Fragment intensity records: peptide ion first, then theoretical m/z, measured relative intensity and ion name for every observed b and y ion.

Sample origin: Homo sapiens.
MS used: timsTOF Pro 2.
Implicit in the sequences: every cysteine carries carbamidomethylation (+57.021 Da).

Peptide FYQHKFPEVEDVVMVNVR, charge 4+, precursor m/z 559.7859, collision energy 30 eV
<peaks>
274.1874|56 = y2
309.6732|42 = y5++
311.1390|47 = b2
388.2303|36 = y3
487.2987|82 = y4
539.2612|63 = b8++
588.7955|61 = b9++
618.3392|100 = y5
653.3168|40 = b10++
710.8303|64 = b11++
717.4076|39 = y6
760.3644|53 = b12++
809.8986|51 = b13++
851.4199|20 = b6
1077.5153|25 = b8
</peaks>

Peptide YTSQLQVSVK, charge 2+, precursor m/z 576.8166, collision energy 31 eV
<peaks>
333.2133|93 = y3
432.2816|54 = y4
480.2089|50 = b4
560.3402|8 = y5
673.4243|100 = y6
801.4829|86 = y7
888.5149|74 = y8
989.5626|52 = y9
</peaks>

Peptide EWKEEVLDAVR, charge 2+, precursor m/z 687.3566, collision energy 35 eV
<peaks>
345.2245|99 = y3
460.2514|80 = y4
672.4039|59 = y6
801.4465|73 = y7
930.4891|59 = y8
1029.4888|67 = b8
1058.5841|100 = y9
</peaks>

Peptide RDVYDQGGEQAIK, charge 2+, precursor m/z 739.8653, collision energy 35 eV
<peaks>
331.2340|62 = y3
459.2926|100 = y4
649.2940|44 = b5
830.4366|12 = y8
1020.4381|39 = b9
1219.5338|25 = b11
1332.6179|29 = b12
</peaks>

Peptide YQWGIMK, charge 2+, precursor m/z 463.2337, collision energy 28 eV
<peaks>
278.1533|22 = y2
292.1292|70 = b2
391.2374|74 = y3
448.2588|25 = y4
478.2085|88 = b3
535.2300|77 = b4
634.3381|100 = y5
762.3967|67 = y6
</peaks>

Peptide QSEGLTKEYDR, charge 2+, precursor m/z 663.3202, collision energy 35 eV
<peaks>
453.2092|53 = y3
582.2518|94 = y4
710.3468|60 = y5
811.3945|16 = y6
981.5000|93 = y8
1110.5426|34 = y9
1197.5746|100 = y10
</peaks>

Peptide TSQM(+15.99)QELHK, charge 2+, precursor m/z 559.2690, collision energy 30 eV
<peaks>
284.1717|40 = y2
464.1810|39 = b4
654.3569|49 = y5
801.3923|39 = y6
929.4509|100 = y7
</peaks>

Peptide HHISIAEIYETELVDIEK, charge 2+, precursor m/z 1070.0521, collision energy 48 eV
<peaks>
275.1251|75 = b2
388.2092|69 = b3
389.2395|47 = y3
588.3253|37 = b5
603.3348|23 = y5
659.3624|100 = b6
788.4050|27 = b7
901.4890|63 = b8
1064.5524|80 = b9
1075.5518|32 = y9
1238.6151|28 = y10
1480.7417|36 = y12
1551.7788|18 = y13
</peaks>

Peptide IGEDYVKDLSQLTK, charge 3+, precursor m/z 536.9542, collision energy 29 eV
<peaks>
361.2445|38 = y3
460.7216|82 = b8++
576.3351|57 = y5
597.8401|52 = y10++
655.3535|76 = y11++
689.4192|30 = y6
719.8748|82 = y12++
748.3856|100 = y13++
804.4462|61 = y7
920.4360|16 = b8
932.5411|46 = y8
1031.6095|44 = y9
1194.6729|22 = y10
</peaks>

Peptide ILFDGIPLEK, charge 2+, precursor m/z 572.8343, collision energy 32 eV
<peaks>
227.1754|71 = b2
486.2922|100 = y4
546.2922|69 = b5
656.3978|54 = y6
771.4247|77 = y7
918.4931|50 = y8
1031.5771|56 = y9
</peaks>

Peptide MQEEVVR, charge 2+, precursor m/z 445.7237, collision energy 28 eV
<peaks>
373.2558|20 = y3
389.1489|28 = b3
502.2984|30 = y4
518.1915|18 = b4
617.2599|21 = b5
631.3409|100 = y5
759.3995|52 = y6
</peaks>

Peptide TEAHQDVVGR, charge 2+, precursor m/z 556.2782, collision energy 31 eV
<peaks>
567.2521|100 = b5
673.3628|99 = y6
810.4217|50 = y7
881.4588|52 = y8
937.4374|65 = b9
</peaks>